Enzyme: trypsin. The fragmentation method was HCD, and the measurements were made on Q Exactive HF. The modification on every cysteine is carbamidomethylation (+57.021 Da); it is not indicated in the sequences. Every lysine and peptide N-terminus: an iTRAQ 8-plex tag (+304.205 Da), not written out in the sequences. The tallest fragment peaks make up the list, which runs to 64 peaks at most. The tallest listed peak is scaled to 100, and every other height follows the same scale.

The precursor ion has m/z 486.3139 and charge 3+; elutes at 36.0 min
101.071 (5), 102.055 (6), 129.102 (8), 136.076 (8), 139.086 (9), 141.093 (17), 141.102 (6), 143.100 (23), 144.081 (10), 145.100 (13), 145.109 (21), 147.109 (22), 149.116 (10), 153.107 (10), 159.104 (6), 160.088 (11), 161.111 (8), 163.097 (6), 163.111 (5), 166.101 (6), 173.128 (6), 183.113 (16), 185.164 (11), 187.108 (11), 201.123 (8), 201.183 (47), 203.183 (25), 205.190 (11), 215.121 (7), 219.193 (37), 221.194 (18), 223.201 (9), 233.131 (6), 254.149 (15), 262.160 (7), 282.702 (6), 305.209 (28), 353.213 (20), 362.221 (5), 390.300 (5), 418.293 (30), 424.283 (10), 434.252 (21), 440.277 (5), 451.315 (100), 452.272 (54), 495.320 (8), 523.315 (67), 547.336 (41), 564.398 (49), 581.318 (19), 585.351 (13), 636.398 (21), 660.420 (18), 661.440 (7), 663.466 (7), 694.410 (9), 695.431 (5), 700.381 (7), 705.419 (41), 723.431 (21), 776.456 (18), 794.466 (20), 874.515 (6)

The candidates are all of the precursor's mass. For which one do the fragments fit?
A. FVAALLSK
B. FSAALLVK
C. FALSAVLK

Candidate C. Ion matches (b and y): 2 for A, 4 for B and 8 for C.

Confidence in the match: 0.99
Fragment matches: 282.70 = y2^2+; 305.21 = intact tag; 424.28 = a1; 451.32 = y1; 495.32 = a2; 523.32 = b2; 564.40 = y2; 636.40 = b3; 663.47 = y3; 695.43 = a4; 705.42 = b4-H2O; 723.43 = b4; 776.46 = b5-H2O; 794.47 = b5